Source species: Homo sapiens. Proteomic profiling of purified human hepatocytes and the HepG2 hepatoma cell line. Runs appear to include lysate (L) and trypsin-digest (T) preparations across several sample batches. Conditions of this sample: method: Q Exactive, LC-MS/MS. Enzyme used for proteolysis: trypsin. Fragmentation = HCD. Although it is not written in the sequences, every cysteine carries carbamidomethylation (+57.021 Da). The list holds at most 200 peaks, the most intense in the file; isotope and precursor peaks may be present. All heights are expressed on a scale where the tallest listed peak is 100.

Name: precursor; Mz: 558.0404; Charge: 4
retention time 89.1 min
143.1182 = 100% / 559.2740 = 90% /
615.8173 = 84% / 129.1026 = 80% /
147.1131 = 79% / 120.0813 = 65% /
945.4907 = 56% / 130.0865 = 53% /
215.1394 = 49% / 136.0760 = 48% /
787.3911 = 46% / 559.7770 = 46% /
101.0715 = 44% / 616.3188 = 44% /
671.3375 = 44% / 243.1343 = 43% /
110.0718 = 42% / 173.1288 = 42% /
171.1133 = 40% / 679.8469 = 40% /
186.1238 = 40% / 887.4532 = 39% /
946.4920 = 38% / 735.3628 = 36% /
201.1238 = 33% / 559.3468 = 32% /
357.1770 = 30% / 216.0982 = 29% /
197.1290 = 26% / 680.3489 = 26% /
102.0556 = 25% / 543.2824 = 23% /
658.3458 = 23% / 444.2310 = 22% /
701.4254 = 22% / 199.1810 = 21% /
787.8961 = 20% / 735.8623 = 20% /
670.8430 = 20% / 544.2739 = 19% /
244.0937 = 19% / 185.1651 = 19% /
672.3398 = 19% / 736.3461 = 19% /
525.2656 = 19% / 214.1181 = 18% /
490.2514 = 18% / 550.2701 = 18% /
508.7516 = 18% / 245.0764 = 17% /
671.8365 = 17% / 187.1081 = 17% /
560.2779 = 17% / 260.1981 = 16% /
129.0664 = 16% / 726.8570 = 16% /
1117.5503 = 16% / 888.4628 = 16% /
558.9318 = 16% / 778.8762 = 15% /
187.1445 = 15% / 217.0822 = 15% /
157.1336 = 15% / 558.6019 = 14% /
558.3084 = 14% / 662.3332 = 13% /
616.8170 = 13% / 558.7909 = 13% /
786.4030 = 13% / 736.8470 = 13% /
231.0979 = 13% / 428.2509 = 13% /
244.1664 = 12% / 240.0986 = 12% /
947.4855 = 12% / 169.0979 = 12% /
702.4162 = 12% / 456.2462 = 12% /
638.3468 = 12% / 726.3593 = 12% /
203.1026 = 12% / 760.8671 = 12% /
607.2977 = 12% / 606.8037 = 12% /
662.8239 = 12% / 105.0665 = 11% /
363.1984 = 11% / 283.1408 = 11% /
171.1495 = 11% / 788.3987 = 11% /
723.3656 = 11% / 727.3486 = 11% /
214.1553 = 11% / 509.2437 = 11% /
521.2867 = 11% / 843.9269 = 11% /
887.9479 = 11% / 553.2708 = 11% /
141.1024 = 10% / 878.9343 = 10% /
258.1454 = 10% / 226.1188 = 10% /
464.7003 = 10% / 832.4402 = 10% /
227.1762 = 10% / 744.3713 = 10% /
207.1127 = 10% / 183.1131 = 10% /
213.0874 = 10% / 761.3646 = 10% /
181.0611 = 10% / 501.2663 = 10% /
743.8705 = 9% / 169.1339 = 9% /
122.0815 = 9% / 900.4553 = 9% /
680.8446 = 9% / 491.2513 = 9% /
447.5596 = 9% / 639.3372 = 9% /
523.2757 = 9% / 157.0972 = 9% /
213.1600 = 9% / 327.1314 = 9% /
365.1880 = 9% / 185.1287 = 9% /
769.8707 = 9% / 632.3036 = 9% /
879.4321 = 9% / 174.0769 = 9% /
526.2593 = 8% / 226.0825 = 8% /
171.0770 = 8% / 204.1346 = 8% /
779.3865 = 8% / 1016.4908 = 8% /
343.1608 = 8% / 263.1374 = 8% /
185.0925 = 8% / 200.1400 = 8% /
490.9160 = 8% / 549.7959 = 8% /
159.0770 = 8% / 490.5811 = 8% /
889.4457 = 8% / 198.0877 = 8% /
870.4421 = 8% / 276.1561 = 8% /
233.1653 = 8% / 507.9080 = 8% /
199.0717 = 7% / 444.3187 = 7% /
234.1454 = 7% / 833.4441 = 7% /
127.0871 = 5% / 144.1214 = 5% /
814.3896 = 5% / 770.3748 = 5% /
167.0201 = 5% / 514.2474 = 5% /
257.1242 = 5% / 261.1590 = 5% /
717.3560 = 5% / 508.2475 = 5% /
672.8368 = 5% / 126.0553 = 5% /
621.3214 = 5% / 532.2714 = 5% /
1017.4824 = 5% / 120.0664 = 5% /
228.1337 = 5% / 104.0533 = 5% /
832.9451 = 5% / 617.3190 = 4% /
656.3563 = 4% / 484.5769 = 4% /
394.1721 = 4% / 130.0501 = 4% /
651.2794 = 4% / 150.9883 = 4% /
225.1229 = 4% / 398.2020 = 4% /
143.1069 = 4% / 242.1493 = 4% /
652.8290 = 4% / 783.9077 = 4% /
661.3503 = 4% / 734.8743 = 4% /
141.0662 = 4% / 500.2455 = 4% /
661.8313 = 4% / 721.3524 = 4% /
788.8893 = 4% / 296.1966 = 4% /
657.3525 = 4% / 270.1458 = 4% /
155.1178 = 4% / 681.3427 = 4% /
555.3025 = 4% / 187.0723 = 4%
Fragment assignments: y1 (147.1131) | y3 (365.1880) | y4 (521.2867) | y5 (658.3458) | y6 (786.4030) | y7 (887.4532) | y7++ (444.2310) | y8 (1016.4908) | y8++ (508.7516) | y9 (1117.5503) | y10++ (615.8173) | y11++ (679.8469) | y12++ (743.8705) | y13++ (787.3911) | y13+++ (525.2656) | y14++ (843.9269) | b2 (243.1343) | b3 (357.1770) | b4 (456.2462) | b5 (543.2824) | b6 (656.3563) | y1-H2O (129.1026) | y1-NH3 (130.0865) | y9-H2O++ (550.2701) | y11-H2O++ (670.8430) | y11-NH3++ (671.3375) | y12-H2O++ (734.8743) | y12-NH3++ (735.3628) | y13-NH3++ (778.8762) | y15-NH3++ (878.9343) | b2-H2O (225.1229) | b6-H2O (638.3468) | b6-NH3 (639.3372) | a2 (215.1394) | a4 (428.2509) | ENV internal (343.1608) | TQHR internal (523.2757) | imm Q (101.0715) | imm E (102.0556) | imm M (104.0533) | imm H (110.0718) | y10++ isotope (616.3188) | y10++ 2nd isotope (616.8170) | y10++ 3rd isotope (617.3190) | y11-NH3++ isotope (671.8365) | y11-NH3++ 2nd isotope (672.3398) | y11-NH3++ 3rd isotope (672.8368) | y11++ isotope (680.3489) | y11++ 2nd isotope (680.8446) | y11++ 3rd isotope (681.3427) | y12-NH3++ isotope (735.8623) | y12++ isotope (744.3713) | y13++ isotope (787.8961) | y13++ 2nd isotope (788.3987) | y15-NH3++ isotope (879.4321) | y7 isotope (888.4628)
Proposed sequence: LENVSLSQQLTETQHRSMK
Estimated confidence: very high
Modifications: none
Chemical formula: C92H157N29O33S
Monoisotopic mass: 2228.1219 Da
Precursor error: +4.7 ppm
Backbone bonds with an ion: 16 of 18
Source protein: Golgin subfamily A member 3 (GOLGA3, Q08378)
Residues: 615-633